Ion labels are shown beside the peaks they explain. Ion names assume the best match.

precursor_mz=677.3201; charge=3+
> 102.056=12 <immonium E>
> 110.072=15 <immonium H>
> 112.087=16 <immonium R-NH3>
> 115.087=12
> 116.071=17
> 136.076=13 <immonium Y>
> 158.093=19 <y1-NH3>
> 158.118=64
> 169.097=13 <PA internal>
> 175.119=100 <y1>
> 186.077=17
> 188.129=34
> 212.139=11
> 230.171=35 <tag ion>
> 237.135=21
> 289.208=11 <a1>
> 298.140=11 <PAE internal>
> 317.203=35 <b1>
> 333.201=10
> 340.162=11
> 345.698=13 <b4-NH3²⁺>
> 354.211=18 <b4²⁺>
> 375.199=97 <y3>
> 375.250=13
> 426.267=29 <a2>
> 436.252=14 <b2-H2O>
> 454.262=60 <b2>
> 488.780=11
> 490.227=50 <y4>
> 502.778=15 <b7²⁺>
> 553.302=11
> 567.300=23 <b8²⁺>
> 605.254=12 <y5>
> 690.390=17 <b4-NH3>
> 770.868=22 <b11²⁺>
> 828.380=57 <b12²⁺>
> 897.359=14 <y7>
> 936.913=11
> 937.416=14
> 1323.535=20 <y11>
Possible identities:
#1 (tmt)-SHPRPAEEYEDDAER (firm)
Modified residues: a TMT 6/10/11-plex tag on the N-terminus
Calculated mass: 2028.9340 Da
Precursor mass error: +2.2 ppm
Explained intensity: 74%
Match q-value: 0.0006
Protein: Titin (Ttn, A2ASS6)
Location: 34081-34095
Species: Mus musculus
Measured neutral mass: 2028.938 Da
Stretches of unproven order: P3-R4, P5-E7, Y9-E10, A13-E14

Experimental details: Taxon: Mus musculus. Sample conditions: strain: C57BL/6 background; material: tibialis anterior muscle; health: mixed: healthy and Duchenne muscular dystrophy models; time: 16 weeks of age; multiplexed genotypes: wild type, mdx, mdx52 (3 mice each); fraction: IEF fraction 48. Protease used: trypsin. MS2 spectra: HCD, acquired on Q Exactive.